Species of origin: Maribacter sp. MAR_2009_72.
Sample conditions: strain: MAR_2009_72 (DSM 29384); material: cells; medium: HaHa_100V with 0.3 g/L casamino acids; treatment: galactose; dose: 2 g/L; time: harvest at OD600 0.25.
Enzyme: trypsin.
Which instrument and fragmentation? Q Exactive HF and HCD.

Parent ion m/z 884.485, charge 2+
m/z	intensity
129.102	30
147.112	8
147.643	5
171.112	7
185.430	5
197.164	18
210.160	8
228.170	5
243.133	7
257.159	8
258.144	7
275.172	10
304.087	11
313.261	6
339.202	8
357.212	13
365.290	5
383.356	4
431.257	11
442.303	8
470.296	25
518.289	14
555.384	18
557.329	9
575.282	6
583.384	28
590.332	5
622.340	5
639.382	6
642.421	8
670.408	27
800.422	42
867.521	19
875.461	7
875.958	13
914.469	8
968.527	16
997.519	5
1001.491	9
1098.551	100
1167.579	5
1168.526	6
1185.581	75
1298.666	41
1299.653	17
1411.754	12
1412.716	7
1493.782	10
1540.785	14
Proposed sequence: KVEILSPSNPNASGVQK - 0.99
Modified residues: none | Formula: C76H130N22O26 | Neutral mass: 1766.955 Da | Order not fixed by the main ion series: K1-V2, P10-N11, G14-V15
Explained peaks: 147.11 -> y1, 275.17 -> y2, 431.26 -> y4, 518.29 -> y5, 800.42 -> y8, 914.47 -> y9, 1001.49 -> y10, 1098.55 -> y11, 1185.58 -> y12, 1298.67 -> y13, 1411.75 -> y14, 1540.79 -> y15, 228.17 -> b2, 357.21 -> b3, 470.30 -> b4, 583.38 -> b5, 670.41 -> b6, 968.53 -> b9, 590.33 -> b11^2, 1493.78 -> b15, 129.10 -> y1-H2O, 257.16 -> y2-H2O, 258.14 -> y2-NH3, 1167.58 -> y12-H2O, 210.16 -> b2-H2O, 339.20 -> b3-H2O, 442.30 -> a4, 555.38 -> a5, 875.46 -> precursor-H2O^2, 875.96 -> precursor-NH3^2, 243.13 -> int(EI)